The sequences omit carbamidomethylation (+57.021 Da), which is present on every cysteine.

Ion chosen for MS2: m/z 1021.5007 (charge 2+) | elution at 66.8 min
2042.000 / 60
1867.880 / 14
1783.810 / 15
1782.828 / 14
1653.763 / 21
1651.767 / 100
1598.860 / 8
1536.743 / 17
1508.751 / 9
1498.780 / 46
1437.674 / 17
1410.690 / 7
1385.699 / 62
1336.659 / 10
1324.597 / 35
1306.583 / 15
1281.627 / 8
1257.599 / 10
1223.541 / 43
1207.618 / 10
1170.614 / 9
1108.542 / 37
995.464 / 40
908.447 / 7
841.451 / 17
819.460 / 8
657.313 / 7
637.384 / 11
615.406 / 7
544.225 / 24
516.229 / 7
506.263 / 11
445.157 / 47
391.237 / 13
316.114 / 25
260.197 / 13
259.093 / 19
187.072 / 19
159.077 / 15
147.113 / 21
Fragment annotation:
1651.77: b15+
1385.70: y12+
2042.00: prec+
445.16: b4+
1498.78: y13+
1223.54: b11+
1324.60: b12+
316.11: b3+
544.23: b5+
147.11: y1+
187.07: b2+
259.09: internal EE
1536.74: b14+
1437.67: b13+
1306.58: b12-H2O+
159.08: a2+
391.24: y3+
260.20: y2+
506.26: y4+
1508.75: a14+
1170.61: y10+
1281.63: y11-NH3+
819.46: y7+
516.23: a5+
657.31: b6+
ID: DAEEVISQTIDTIVDMIK with a sodium ion in place of a proton (+21.982 Da) (unlocalised)
Assignment confidence: 0.90
Protein match: Collagen alpha-1(VI) chain (Col6a1, Q04857)
Taxon: Mus musculus

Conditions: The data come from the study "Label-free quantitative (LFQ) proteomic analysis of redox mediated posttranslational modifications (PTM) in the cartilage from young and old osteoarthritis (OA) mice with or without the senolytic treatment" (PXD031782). Taxonomy: Mus musculus. The study asks whether intra-articular senolytic treatment (UBX0101, a p53/MDM2 interaction inhibitor) changes oxidative post-translational modifications (advanced glycation and lipoxidation end products) and protein abundance in knee joint cartilage of young and aged mice with surgically induced osteoarthritis. Young (10 week) and aged (19 month) male mice received anterior cruciate ligament transection and then vehicle or UBX0101 injections, and cartilage proteins were analysed by label-free proteomics. Conditions of this sample: strain: C57BL/6; material: knee joint cartilage; health: osteoarthritis (anterior cruciate ligament transection). Protease: trypsin. Data acquired on Q Exactive HF.